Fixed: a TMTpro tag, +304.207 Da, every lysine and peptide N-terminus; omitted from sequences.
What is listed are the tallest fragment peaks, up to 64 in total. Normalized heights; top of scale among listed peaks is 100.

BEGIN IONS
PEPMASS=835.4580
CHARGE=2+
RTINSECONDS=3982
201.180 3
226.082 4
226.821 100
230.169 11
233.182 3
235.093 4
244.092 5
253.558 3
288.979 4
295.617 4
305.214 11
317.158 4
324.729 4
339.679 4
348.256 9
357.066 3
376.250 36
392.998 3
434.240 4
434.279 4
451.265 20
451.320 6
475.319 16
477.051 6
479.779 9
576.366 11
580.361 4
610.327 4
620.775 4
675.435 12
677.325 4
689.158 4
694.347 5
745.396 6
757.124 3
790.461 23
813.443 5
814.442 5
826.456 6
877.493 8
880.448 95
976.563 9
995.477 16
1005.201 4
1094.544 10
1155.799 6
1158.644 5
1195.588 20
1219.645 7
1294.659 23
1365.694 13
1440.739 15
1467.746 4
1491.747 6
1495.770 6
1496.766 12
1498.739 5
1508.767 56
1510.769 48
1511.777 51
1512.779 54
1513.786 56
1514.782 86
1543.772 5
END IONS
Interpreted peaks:
880.448 y7
376.250 b1
1294.659 y11
790.461 b5
451.265 y3
1195.588 y10
475.319 b2
995.477 y8
675.435 b4
576.366 b3
305.214 tag ion
1094.544 y9
348.256 a1
976.563 b7
877.493 b6
1219.645 b9
826.456 precursor-H2O^2+
694.347 y5
434.240 y3-NH3
677.325 y5-NH3
Matches: {"AVTVDSVNEYIR": "99%"}
Modified residues: only the fixed ones
Theoretical neutral mass: 1668.9007 Da
Bonds covered: 8 of 11
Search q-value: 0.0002
Source protein: Probable zinc proteinase (pepR, Q6MMS1)
Location: 382-393
Species: Bdellovibrio bacteriovorus
Measured neutral mass: 1668.901 Da
Residues whose order the peaks leave open: N8-E9, Y10-R12

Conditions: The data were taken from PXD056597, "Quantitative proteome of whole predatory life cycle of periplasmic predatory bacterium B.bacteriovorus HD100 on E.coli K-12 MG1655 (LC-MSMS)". The sample was prepared from Bdellovibrio bacteriovorus HD100. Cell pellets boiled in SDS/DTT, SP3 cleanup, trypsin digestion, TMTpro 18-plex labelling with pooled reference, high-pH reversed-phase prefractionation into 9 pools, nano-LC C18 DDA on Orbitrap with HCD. Sample conditions: strain: HD100 and K-12 MG1655; material: cell pellet; genotype: wild type; medium: Ca/HEPES buffer. The digesting enzyme was trypsin. Acquisition instrument: Orbitrap Fusion Lumos.